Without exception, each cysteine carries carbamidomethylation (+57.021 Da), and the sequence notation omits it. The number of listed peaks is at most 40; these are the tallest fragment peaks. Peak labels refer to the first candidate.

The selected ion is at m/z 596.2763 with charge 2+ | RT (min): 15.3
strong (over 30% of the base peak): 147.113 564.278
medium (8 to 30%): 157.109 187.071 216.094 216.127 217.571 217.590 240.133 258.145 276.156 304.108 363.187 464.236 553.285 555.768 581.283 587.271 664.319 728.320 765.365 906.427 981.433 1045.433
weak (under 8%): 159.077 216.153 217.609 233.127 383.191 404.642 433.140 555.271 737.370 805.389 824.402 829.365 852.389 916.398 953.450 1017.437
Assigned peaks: 147.113 -> y1; 276.156 -> y2; 363.187 -> y3; 464.236 -> y4; 581.283 -> b5; 728.320 -> b6; 829.365 -> b7; 916.398 -> b8; 1045.433 -> b9; 258.145 -> y2-H2O; 1017.437 -> y9-H2O; 664.319 -> b6-CH4SO; 765.365 -> b7-CH4SO; 553.285 -> a5; 564.278 -> precursor-CH4SO(2+); 587.271 -> precursor-H2O(2+)
Likeliest peptide: RYGGFM[Oxidation]TSEK
Chance of being right: 99%
Modifications: oxidation on M6
Formula: C51H78N14O17S
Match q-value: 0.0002

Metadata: Sample origin: Bos taurus. Proteolysis was carried out with trypsin. Instrument = Q Exactive HF; fragmentation = HCD.